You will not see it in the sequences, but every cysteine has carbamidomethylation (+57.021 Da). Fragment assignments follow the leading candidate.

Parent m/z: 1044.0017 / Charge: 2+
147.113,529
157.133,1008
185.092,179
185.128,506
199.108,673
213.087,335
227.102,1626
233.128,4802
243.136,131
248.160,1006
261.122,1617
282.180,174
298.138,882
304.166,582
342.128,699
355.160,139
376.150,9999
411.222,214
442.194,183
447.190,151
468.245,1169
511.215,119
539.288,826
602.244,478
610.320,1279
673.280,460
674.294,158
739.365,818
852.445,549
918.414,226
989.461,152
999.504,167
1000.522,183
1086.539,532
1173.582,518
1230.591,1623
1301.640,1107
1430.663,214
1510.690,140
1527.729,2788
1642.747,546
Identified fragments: 147.113 = y1 +K; 248.160 = y2 +T; 411.222 = y3 +Y; 468.245 = y4 +G; 539.288 = y5 +A; 610.320 = y6 +A; 739.365 = y7 +E; 852.445 = y8 +L; 999.504 = y9 +F; 1086.539 = y10 +S; 1173.582 = y11 +S; 1230.591 = y12 +G; 1301.640 = y13 +A; 1430.663 = y14 +E; 1527.729 = y15 +P; 1642.747 = y16 +D; 185.128 = b2 +AL; 282.180 = b3 +P; 1510.690 = y15-NH3; 157.133 = a2; 298.138 = internal-PEA; 342.128 = internal-DPE; 355.160 = internal-PEAG; 376.150 = internal-PYD; 442.194 = internal-PEAGS; 602.244 = internal-PYDPE; 673.280 = internal-PYDPEA
Candidate peptides: {"ALPYDPEAGSSFLEAAGYTK": "99%"}
Mods: none
Bond coverage: 18 of 19

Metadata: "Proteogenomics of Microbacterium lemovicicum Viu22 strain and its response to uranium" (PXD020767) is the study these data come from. Sample organism: Microbacterium sp. LEw-1055. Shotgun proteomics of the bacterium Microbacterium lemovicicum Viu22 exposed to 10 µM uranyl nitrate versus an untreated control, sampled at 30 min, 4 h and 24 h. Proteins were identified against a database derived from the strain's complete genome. Recorded for this sample: strain: Viu22. Protease for the digest: trypsin. Instrument | Q Exactive HF.